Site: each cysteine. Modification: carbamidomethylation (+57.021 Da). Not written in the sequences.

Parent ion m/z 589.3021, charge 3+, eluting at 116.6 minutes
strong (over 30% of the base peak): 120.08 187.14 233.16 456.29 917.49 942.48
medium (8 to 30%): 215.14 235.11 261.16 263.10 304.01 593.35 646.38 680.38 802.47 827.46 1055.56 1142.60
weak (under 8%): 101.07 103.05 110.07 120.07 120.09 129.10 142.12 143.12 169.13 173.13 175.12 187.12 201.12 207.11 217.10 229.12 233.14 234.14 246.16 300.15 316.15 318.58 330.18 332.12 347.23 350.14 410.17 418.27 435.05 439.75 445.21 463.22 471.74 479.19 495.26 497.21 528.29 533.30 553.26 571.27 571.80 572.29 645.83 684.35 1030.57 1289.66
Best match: TIFDFSIDFSHPAIR - 0.99
Mods: none; Source protein: UDP-3-O-acyl-N-acetylglucosamine deacetylase (lpxC, A0AAI8QG40); Species: Helicobacter cinaedi; Neutral mass: 1764.884 Da; Residues the ladder does not order: T1-I2, F3-D4, P12-I14
Assigned peaks: y1+ = 175.12, y4+ = 456.29, y5+ = 593.35, y6+ = 680.38, y7+ = 827.46, y8+ = 942.48, y8++ = 471.74, y9+ = 1055.56, y9++ = 528.29, y10+ = 1142.60, y10++ = 571.80, y11+ = 1289.66, b2+ = 215.14, y8-NH3++ = 463.22, a2+ = 187.14, int. SI-CO = 173.13, int. SI = 201.12, int. FS-CO = 207.11, int. FS-H2O = 217.10, int. ID = 229.12, int. IF-CO = 233.16, int. FS = 235.11, int. IF = 261.16, int. FD = 263.10, int. SID = 316.15, int. DFS-H2O = 332.12, int. DFS = 350.14, int. FDF = 410.17, Imm-H = 110.07, Imm-F = 120.08

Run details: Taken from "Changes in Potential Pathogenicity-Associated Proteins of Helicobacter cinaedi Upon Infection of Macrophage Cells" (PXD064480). Sampled organism(s): Helicobacter cinaedi CCUG 18818 = ATCC BAA-847. Digest: trypsin. These spectra were measured on Q Exactive HF.